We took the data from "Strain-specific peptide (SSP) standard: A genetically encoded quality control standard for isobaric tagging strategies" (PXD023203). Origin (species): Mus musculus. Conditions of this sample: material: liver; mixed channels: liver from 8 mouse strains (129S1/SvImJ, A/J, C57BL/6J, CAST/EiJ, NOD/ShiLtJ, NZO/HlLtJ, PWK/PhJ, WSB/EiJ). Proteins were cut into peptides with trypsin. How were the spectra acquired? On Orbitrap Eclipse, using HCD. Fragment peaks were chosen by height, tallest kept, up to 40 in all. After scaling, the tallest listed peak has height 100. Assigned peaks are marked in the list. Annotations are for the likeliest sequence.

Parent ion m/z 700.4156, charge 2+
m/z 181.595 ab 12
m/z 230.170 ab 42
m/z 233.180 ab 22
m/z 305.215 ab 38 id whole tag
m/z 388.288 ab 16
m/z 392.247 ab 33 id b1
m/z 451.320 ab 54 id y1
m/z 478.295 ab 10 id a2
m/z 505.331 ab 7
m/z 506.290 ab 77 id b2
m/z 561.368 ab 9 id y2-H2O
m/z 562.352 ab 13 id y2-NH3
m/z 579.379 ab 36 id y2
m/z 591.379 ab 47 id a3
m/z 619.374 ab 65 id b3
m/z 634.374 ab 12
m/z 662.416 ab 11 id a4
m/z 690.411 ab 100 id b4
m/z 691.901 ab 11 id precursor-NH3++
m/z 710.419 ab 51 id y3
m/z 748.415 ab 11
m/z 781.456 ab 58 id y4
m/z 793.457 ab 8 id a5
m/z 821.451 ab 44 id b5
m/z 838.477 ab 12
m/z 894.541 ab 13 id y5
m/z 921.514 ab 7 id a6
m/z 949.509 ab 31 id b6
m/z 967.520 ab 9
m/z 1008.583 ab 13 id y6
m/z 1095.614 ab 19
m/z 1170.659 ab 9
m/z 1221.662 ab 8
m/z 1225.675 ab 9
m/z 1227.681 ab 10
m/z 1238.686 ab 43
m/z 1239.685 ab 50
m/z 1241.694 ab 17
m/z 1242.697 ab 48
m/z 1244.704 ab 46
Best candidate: (tmtpro)-SNIAMQK(tmtpro), 0.99
Modifications: a TMTpro tag on the N-terminus and a TMTpro tag on K7
Elemental formula: C48[13C]14H108N12[15N]4O17S
Theoretical neutral mass: 1398.8150 Da
Error: +1.2 ppm
Intensity explained: 64%
Organism: Mus musculus
Measured neutral mass: 1398.817 Da